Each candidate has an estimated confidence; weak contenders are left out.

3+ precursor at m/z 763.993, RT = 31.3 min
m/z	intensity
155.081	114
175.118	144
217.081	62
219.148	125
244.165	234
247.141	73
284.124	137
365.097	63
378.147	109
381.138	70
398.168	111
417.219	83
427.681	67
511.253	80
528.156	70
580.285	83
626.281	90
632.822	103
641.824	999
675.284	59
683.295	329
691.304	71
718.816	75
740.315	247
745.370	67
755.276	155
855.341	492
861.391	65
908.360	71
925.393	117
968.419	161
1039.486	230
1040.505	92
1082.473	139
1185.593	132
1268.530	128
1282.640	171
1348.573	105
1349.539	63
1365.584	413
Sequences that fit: {"YC(cam)GM(ox)LNVAPGENLDC(cam)YNQR": 0.99}
Share of listed intensity explained: 56% | Cleavages seen: 12 of 18 | Protein match: Acidic endochitinase Q (P17514) | Order not shown by the fragments: Y1-M4, L5-N6, G10-E11, N17-Q18
Fragment ions: {"y1 +R": 175.118, "y3 +NQ": 417.219, "y4 +Y": 580.285, "y5 +C(cam)": 740.315, "y6 +D": 855.341, "y7 +L": 968.419, "y8 +N": 1082.473, "y10 +GE": 1268.530, "y11 +P": 1365.584, "y11^2": 683.295, "y12^2 +A": 718.816, "b4": 528.156, "b6 +LN": 755.276, "b8 +VA": 925.393, "y11-NH3": 1348.573, "b8-CH4SO": 861.391, "b8-NH3": 908.360, "int(PG)": 155.081, "int(PGE)": 284.124, "int(C(cam)GM(ox))": 365.097, "int(PGEN)": 398.168, "int(PGENL)": 511.253, "int(PGENLD)": 626.281}

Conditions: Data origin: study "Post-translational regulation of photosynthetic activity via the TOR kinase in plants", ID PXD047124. The sample derives from Nicotiana benthamiana. The study asks how TOR kinase regulates the chloroplast ppGpp synthase RSH3. Proteomic runs in Nicotiana benthamiana leaves test proximity labelling of proteins by TurboID-LST8 against a TurboID-YFP control (with or without co-expressed RSH3-GFP, 30 min or 2 h biotin). They also map phosphosites on immunoprecipitated RSH3 N-terminal region-GFP after TOR inhibition with AZD-8055 or a mock control. The sample: material: leaf; treatment: biotin labelling; time: 30 min; extract: streptavidin enrichment of biotinylated proteins. Digest: trypsin. The spectra come from Q Exactive, and fragmentation was by HCD.